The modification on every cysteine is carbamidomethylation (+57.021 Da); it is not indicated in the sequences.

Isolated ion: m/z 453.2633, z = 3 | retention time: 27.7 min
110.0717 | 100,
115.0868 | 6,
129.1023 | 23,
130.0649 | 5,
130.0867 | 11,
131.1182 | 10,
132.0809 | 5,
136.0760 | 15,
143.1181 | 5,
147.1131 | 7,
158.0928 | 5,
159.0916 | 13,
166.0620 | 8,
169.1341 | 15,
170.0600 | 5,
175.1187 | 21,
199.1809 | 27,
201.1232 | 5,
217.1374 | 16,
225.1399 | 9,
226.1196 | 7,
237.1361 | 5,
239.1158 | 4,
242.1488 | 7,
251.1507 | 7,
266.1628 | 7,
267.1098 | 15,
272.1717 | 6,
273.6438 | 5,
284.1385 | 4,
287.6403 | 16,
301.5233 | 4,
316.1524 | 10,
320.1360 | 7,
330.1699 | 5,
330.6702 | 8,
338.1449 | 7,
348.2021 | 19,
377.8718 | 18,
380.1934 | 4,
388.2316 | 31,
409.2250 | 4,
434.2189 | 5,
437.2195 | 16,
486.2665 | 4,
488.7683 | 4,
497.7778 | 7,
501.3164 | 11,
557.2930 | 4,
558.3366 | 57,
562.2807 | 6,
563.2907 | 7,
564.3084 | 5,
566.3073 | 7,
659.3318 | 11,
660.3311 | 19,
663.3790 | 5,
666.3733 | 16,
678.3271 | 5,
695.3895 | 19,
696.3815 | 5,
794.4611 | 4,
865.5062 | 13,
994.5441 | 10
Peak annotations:
175.1187 y1
388.2316 y4
501.3164 y5
558.3366 y6
695.3895 y7
348.2021 y7++
794.4611 y8
865.5062 y9
994.5441 y10
497.7778 y10++
566.3073 y11++
377.8718 y11+++
564.3084 b5
663.3790 b6
158.0928 y1-NH3
488.7683 y10-H2O++
557.2930 y11-H2O++
199.1809 a2
237.1361 internal VH
239.1158 internal HE-CO
242.1488 internal GIA
251.1507 internal LH
267.1098 internal HE
320.1360 internal HEA-H2O
338.1449 internal HEA
380.1934 internal LHE
110.0717 H immonium
Leading candidate: LLHEAVHGIAAAR (99%)
Error: +4.0 ppm; Share of listed intensity explained: 56%; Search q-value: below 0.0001; Measured neutral mass: 1356.768 Da; Order not fixed by the main ion series: none

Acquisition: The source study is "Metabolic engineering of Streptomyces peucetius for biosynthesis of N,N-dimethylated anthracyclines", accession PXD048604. Organism(s): Streptomyces peucetius subsp. caesius. Proteolysis: trypsin. Precursors were fragmented using HCD; instrument: Q Exactive HF.